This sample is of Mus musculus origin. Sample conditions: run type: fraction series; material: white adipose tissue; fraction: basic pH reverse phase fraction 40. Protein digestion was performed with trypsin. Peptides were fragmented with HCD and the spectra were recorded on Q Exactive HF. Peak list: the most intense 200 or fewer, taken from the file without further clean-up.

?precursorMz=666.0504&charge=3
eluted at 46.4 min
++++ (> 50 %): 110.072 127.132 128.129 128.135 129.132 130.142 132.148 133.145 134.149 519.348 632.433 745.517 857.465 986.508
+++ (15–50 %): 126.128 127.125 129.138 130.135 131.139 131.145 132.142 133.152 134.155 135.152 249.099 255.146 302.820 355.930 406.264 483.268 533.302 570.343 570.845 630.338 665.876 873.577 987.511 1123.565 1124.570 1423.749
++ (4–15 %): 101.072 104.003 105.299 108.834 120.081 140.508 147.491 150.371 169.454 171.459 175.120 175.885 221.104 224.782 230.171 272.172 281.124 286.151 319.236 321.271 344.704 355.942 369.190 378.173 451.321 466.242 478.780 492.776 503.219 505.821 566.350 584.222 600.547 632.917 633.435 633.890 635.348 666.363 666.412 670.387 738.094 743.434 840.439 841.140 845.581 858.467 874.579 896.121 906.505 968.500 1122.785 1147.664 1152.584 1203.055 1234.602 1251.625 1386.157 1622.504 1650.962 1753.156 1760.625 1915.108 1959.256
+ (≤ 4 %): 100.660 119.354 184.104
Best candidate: (tmtpro)-TIIIQHENIFPNPR 0.99
Modified residues: a TMTpro tag on the N-terminus
Formula: C85[13C]7H147N23[15N]2O24
Precursor mass error: +3.4 ppm
Explained intensity: 81%
Bond coverage: 11 of 13
From protein: SLIT-ROBO Rho GTPase-activating protein 2 (Srgap2, Q91Z67)
Species: Mus musculus
Observed mass: 1995.129 Da
Marked peaks:
110.072 → imm. H
632.433 → b3
857.465 → y7
519.348 → b2
132.148 → tag reporter
129.132 → tag reporter
128.135 → tag reporter
128.129 → tag reporter
130.142 → tag reporter
133.145 → tag reporter
745.517 → b4
134.149 → tag reporter
986.508 → y8
127.132 → tag reporter
129.138 → tag reporter
135.152 → tag reporter
131.145 → tag reporter
126.128 → tag reporter
483.268 → y4
134.155 → tag reporter
130.135 → tag reporter
133.152 → tag reporter
131.139 → tag reporter
873.577 → b5
127.125 → tag reporter
132.142 → tag reporter
630.338 → y5
1123.565 → y9
406.264 → b1
255.146 → y2-NH3
570.343 → b7++
1124.570 → y9 iso1
987.511 → y8 iso1
570.845 → b7++ iso1
858.467 → y7 iso1
1234.602 → y10-NH3
101.072 → imm. Q
272.172 → y2
840.439 → y7-NH3
1251.625 → y10
633.435 → b3 iso1
175.120 → y1
505.821 → b6++
968.500 → y8-H2O
845.581 → a5
369.190 → y3-NH3
874.579 → b5 iso1
466.242 → y4-NH3
120.081 → imm. F